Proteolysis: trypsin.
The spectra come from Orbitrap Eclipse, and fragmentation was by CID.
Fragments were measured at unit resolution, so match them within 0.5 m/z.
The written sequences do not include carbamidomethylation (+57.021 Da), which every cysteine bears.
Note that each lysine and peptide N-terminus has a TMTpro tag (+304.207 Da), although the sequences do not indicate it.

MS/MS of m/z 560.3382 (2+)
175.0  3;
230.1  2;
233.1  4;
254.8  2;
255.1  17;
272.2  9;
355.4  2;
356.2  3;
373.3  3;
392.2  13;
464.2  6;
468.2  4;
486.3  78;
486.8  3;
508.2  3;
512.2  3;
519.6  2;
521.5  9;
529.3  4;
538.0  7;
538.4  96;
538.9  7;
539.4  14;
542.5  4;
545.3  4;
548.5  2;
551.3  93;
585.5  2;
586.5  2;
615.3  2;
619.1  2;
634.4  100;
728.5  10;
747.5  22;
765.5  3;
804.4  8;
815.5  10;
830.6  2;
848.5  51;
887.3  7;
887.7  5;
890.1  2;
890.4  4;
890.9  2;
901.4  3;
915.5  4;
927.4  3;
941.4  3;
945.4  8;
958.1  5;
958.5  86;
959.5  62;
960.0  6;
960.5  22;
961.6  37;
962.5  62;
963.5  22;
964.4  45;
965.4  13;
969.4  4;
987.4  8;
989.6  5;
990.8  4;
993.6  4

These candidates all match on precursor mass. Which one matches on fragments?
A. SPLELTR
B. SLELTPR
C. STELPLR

Answer: B
Matches among the b and y ions: 4 for A, 11 for B and 4 for C.

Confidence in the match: firm, 99%
Assignments: 175.0 (y1); 272.2 (y2); 373.3 (y3); 486.3 (y4); 615.3 (y5); 728.5 (y6); 392.2 (b1); 634.4 (b3); 747.5 (b4); 848.5 (b5); 255.1 (y2-NH3); 830.6 (b5-H2O); 551.3 (prec-H2O++)